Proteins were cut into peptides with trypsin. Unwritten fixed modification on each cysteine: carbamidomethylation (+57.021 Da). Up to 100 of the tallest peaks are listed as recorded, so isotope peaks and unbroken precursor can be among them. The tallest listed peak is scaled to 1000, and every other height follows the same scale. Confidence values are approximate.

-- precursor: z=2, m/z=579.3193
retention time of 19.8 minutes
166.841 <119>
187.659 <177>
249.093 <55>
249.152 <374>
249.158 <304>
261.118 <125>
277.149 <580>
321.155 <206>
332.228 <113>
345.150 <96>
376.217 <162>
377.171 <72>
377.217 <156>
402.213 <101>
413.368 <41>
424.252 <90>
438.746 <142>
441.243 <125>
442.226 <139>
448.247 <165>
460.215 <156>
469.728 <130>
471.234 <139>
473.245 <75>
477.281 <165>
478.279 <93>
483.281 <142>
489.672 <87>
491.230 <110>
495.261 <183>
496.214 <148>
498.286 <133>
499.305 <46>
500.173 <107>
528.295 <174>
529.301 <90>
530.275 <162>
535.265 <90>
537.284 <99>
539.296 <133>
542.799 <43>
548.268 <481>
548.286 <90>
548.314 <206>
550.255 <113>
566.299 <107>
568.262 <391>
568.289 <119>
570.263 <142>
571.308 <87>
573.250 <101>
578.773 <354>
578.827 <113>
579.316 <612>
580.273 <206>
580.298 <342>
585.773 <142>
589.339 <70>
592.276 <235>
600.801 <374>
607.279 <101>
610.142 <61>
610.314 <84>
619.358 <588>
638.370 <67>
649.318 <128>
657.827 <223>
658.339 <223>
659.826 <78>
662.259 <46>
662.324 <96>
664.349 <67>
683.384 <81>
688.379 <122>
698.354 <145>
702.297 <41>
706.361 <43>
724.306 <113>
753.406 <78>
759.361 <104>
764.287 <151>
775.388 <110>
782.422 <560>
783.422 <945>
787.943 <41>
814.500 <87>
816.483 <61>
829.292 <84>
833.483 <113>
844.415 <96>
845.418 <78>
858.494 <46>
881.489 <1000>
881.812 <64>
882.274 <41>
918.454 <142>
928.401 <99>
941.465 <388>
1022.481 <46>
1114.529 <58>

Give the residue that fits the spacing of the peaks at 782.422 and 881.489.
Observed difference: 99.067. Matching residue: valine (V). Residue mass: 99.068.

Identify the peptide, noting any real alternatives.
YLVYAAAMKK
Conf.: 0.99

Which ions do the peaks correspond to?
249.158 a2, 277.149 b2, 376.217 b3, 402.213 internal AAMK, 441.243 y8²⁺, 477.281 y4, 539.296 b4, 548.314 y5, 579.316 precursor²⁺, 610.314 b5, 619.358 y6, 782.422 y7, 881.489 y8

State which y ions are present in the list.
y4, y5, y6, y7 and y8.

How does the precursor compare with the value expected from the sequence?
Computed m/z 579.3230, giving -6.4 ppm error.

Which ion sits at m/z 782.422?
The annotation at m/z 782.422 is y7, which stands for the last 7 residues (YAAAMKK), charge 1+.